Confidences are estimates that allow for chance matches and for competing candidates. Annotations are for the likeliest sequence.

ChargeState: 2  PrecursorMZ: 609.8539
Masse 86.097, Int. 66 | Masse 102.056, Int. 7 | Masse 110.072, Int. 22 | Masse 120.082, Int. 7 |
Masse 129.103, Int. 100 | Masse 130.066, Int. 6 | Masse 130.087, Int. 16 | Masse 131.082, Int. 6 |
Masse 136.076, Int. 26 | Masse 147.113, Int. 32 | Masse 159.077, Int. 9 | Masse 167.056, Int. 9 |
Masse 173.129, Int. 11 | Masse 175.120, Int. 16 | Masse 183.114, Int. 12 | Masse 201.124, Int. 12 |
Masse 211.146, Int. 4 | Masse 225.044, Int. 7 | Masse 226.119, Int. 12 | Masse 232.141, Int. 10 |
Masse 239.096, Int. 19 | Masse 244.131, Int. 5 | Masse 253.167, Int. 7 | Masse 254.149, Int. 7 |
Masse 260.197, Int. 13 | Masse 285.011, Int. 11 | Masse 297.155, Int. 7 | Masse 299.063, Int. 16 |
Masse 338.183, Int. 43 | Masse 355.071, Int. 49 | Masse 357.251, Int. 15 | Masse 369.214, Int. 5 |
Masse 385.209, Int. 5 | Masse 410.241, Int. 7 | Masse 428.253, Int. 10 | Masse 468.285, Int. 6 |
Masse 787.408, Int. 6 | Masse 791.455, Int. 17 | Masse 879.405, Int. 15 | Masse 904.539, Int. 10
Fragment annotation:
147.113  y1
260.197  y2
791.455  y7
904.539  y8
428.253  b4
129.103  y1-H2O
130.087  y1-NH3
297.155  b3-H2O
410.241  b4-H2O
159.077  a2
86.097  L/I immonium
102.056  E immonium
Match: ADKLSTTLEIK
Confidence in the match: 90%
Modifications: none; Mass error: +5.4 ppm; Intensity explained: 44%; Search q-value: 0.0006; Source protein: Exported protein (KsCSTR_20780, Q1Q2W2); Protein positions: 123-133; Observed mass: 1217.693 Da; Residues whose order the peaks leave open: A1-K3, S5-E9

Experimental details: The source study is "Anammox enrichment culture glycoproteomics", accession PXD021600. Organisms in this study: Candidatus Kuenenia stuttgartensis and Candidatus Brocadia sapporoensis. Conditions of this sample: material: enrichment culture biomass. The protein sample was treated with trypsin for digestion. Acquired on Q Exactive with HCD.